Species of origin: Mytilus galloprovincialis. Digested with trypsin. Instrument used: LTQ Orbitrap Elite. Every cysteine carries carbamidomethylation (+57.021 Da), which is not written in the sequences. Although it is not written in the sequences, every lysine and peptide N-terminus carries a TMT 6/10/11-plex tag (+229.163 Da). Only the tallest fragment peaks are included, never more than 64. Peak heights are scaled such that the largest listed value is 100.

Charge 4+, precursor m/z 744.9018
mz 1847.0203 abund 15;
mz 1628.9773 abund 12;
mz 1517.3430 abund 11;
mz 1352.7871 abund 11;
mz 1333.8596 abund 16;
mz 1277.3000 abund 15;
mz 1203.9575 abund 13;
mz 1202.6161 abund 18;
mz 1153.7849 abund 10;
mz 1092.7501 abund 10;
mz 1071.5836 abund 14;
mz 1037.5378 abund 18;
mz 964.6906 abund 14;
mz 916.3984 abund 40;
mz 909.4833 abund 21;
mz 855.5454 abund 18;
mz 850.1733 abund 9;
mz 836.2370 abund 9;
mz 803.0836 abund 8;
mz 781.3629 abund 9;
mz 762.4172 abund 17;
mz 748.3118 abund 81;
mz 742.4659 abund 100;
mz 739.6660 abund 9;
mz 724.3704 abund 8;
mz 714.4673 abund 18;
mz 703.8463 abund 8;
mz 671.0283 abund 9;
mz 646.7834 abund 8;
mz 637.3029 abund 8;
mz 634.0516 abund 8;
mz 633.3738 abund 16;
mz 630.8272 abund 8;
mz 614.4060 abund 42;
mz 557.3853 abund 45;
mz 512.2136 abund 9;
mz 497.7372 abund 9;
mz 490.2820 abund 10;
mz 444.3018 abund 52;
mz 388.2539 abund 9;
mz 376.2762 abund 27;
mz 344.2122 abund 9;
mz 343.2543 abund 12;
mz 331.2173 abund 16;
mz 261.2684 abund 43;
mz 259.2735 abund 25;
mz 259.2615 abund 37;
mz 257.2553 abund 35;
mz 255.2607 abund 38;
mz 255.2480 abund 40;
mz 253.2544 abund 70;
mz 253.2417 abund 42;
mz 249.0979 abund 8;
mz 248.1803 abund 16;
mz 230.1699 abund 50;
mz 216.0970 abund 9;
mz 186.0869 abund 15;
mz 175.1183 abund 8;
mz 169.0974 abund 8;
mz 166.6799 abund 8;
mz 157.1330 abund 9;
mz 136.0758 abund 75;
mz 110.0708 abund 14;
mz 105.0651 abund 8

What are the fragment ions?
{"y1": 376.2762, "y3": 633.3738, "y4": 762.4172, "y5": 909.4833, "y6": 1037.5378, "b1": 331.2173, "b2": 444.3018, "b3": 557.3853, "b4": 614.4060, "b5": 742.4659, "b6": 855.5454, "a5": 714.4673, "imm(H)": 110.0708, "imm(Y)": 136.0758, "whole tag": 230.1699}

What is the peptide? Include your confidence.
TLIGQLYSQLNVDQHQFEQEK
Match confidence: very high

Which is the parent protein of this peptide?
Calcium uniporter protein (MGAL_10B070744, A0A8B6EVC3), residues 164 to 184.

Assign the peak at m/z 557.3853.
The peak at m/z 557.3853 is b3: the first 3 residues (TLI), charge 1+.